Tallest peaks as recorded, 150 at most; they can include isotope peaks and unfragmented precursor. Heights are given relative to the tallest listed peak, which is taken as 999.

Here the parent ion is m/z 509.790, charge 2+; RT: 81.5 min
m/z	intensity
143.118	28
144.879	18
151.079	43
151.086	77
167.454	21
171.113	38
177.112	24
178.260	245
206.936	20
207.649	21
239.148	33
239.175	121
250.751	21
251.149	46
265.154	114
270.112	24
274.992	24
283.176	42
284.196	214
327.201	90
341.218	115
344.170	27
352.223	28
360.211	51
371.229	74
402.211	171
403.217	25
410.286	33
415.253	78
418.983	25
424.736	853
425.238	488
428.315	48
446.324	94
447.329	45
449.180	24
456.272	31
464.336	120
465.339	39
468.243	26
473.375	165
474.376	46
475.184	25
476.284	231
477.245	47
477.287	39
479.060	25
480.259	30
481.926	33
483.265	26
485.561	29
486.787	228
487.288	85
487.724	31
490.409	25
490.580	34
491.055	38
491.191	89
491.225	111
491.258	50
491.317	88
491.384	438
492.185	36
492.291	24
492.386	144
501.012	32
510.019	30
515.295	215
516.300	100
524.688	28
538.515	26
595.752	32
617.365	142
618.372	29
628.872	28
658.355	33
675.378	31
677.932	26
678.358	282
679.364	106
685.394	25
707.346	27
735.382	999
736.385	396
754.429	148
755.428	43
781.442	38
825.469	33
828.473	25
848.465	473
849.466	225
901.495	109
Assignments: 143.118 -> a(2); 171.113 -> b(2); 251.149 -> LH internal; 265.154 -> y(2); 284.196 -> b(3); 341.218 -> b(4); 402.211 -> y(3); 403.217 -> y(3) iso1; 424.736 -> y(7)^2+; 425.238 -> y(7)^2+ iso1; 515.295 -> y(4); 516.300 -> y(4) iso1; 617.365 -> b(6); 618.372 -> b(6) iso1; 678.358 -> y(5); 679.364 -> y(5) iso1; 735.382 -> y(6); 736.385 -> y(6) iso1; 754.429 -> b(7); 755.428 -> b(7) iso1; 848.465 -> y(7); 849.466 -> y(7) iso1; 901.495 -> b(8)
Sequences that fit:
1) GLLGYLHFV, 0.99
Modifications: none
Calculated mass: 1017.5648 Da
Intensity explained: 57%
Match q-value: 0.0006
Source protein: Phosphatidylinositol N-acetylglucosaminyltransferase subunit H (PIGH, Q14442)
Position in protein: 75-83
Species: Homo sapiens
Neutral mass: 1017.565 Da

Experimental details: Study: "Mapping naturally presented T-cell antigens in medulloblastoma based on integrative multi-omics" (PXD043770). organism=Homo sapiens. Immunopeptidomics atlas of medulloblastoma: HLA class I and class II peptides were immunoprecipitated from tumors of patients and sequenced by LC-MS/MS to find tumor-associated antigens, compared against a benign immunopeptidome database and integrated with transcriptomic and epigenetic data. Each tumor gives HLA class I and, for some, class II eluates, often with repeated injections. The sample: material: brain tumor tissue; clinical group: medulloblastoma; extract: HLA class I immunoprecipitation (W6/32). A protease was not used on the sample before the peptides were measured. The peptide ions were fragmented by CID; the mass spectrometer was Orbitrap Fusion Lumos.